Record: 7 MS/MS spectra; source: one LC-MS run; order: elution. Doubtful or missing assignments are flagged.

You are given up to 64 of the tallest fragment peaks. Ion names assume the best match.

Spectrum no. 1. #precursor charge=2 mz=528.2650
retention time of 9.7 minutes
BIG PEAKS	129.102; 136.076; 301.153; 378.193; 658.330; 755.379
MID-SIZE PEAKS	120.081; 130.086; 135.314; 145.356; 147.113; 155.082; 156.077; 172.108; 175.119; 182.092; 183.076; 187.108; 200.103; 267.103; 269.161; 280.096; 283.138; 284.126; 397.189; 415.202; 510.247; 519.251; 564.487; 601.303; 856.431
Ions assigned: y(1) +R (175.119) | y(6) (601.303) | y(7) +G (658.330) | y(8) +P (755.379) | y(8)²⁺ (378.193) | y(9) +T (856.431) | b(2) +QA (200.103) | b(3) +T (301.153) | y(4)-H2O (415.202) | b(2)-H2O (182.092) | b(2)-NH3 (183.076) | b(3)-H2O (283.138) | b(3)-NH3 (284.126) | a(2) (172.108) | precursor-H2O²⁺ (519.251) | int PG (155.082)
Interpretation: QATPGPANSGR (99%)
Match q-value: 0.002

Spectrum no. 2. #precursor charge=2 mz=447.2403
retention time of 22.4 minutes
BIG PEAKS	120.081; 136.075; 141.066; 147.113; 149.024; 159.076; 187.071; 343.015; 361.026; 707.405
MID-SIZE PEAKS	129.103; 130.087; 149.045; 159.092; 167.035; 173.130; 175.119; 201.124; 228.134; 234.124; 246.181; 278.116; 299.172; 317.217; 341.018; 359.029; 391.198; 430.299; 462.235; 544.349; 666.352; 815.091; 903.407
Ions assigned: y(1) +K (147.113) | y(2) +V (246.181) | y(3) +A (317.217) | y(4) +L (430.299) | y(5) +N (544.349) | y(6) +Y (707.405) | b(2) +GE (187.071) | y(1)-H2O (129.103) | y(1)-NH3 (130.087) | a(2) (159.076) | int NL (228.134) | int YN (278.116) | int NLA (299.172) | int YNL (391.198) | int YNLA (462.235) | imm. Y (136.075)
Interpretation: GEYNLAVK (99%)
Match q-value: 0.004

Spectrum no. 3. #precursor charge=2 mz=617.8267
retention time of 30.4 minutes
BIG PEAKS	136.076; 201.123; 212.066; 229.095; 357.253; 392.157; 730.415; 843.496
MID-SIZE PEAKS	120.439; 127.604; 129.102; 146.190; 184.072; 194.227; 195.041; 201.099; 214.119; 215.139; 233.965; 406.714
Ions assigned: y(3) +PLK (357.253) | y(7) (730.415) | y(8) +I (843.496) | b(2) +NN (229.095) | b(3) +Y (392.157) | y(1)-H2O (129.102) | b(2)-NH3 (212.066) | a(2) (201.099) | int IT (215.139) | imm. Y (136.076)
Interpretation: NNYITGTNPLK (80%)

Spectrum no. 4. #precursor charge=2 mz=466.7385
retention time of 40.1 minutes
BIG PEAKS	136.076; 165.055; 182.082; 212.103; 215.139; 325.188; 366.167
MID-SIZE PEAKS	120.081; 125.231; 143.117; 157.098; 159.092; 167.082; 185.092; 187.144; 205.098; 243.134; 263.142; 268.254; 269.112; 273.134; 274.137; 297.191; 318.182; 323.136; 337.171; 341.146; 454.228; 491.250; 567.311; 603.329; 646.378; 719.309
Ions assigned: y(1) +Y (182.082) | y(2) +S (269.112) | y(3) +P (366.167) | b(2) +IE (243.134) | b(4) +PN (454.228) | b(5) +L (567.311) | a(2) (215.139) | int EPN-H2O (323.136) | int PNL (325.188) | int EPN (341.146) | imm. Y (136.076)
Interpretation: IEPNLPSY (99%)
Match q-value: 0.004

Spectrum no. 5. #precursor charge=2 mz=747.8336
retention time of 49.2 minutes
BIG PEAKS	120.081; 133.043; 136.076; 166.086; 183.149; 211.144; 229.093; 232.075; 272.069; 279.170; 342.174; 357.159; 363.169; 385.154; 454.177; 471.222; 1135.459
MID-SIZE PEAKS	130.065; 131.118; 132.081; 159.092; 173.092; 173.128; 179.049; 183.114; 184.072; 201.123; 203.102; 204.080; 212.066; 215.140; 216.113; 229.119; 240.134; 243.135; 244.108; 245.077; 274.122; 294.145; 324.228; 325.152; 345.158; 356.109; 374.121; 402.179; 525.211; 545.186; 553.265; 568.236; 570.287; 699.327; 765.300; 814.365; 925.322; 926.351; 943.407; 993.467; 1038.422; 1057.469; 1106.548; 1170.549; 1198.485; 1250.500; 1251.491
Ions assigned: y(1) +F (166.086) | y(2) +L (279.170) | b(2) +NN (229.093) | b(3) +L (342.174) | b(4) +E (471.222) | b(5) +V (570.287) | b(6) +E (699.327) | b(7) +D (814.365) | b(8) +E (943.407) | y(10)-H2O (1135.459) | b(2)-NH3 (212.066) | b(3)-NH3 (325.152) | b(5)-NH3 (553.265) | b(11)-H2O (1198.485) | int EDE-H2O (356.109) | int EDE (374.121) | imm. F (120.081)
Interpretation: NNLEVEDEEGSLF (99%)
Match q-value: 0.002

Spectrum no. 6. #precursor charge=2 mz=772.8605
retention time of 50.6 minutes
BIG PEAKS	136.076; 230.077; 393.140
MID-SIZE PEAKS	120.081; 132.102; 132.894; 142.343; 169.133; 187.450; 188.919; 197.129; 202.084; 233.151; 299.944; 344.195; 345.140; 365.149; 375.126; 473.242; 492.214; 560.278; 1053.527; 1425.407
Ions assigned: y(1) +L (132.102) | y(2) +T (233.151) | y(10) (1053.527) | b(2) +ND (230.077) | b(3) +Y (393.140) | b(4) +V (492.214) | b(3)-H2O (375.126) | a(2) (202.084) | a(3) (365.149) | int VP-CO (169.133) | int VP (197.129) | int PVF (344.195) | int PVFE (473.242) | imm. F (120.081) | imm. Y (136.076)
Interpretation: NDYVPVFESSSSTL (80%)

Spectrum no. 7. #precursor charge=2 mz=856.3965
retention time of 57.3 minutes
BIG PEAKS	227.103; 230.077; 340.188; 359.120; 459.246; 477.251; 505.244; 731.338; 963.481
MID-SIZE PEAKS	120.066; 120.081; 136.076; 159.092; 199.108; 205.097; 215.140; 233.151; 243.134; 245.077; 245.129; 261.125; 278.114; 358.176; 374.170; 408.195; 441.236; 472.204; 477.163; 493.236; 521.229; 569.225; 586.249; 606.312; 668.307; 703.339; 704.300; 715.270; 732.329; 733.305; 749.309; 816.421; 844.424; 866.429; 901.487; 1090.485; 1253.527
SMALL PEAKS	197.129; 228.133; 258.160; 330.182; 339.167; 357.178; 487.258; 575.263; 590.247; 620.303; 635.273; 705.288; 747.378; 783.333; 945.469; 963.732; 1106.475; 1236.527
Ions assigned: y(1) +T (120.066) | y(2) +L (233.151) | y(4) +PE (459.246) | y(5) +F (606.312) | y(7) +PY (866.429) | y(8) +P (963.481) | b(2) +ND (230.077) | b(3) +E (359.120) | b(4) +L (472.204) | b(5) +N (586.249) | b(6) +Y (749.309) | b(9) +PPY (1106.475) | y(2)-H2O (215.140) | y(4)-H2O (441.236) | y(8)-H2O (945.469) | b(5)-NH3 (569.225) | b(10)-NH3 (1236.527) | int PE-CO (199.108) | int PE (227.103) | int LN (228.133) | int EL (243.134) | int DE (245.077) | int FP (245.129) | int YP (261.125) | int NY (278.114) | int ELN-H2O (339.167) | int PEL (340.188) | int ELN (357.178) | int YPP (358.176) | int FPE (374.170) | int PYF (408.195) | int FPEL (487.258) | int PPYF (505.244) | int PPYFPE (731.338) | imm. F (120.081) | imm. Y (136.076)
Interpretation: NDELNYPPYFPELT (99%)
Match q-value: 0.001

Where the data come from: Species of origin: Homo sapiens. The proteins underwent trypsin digestion. Spectra were recorded on Orbitrap Exploris 480 using HCD fragmentation.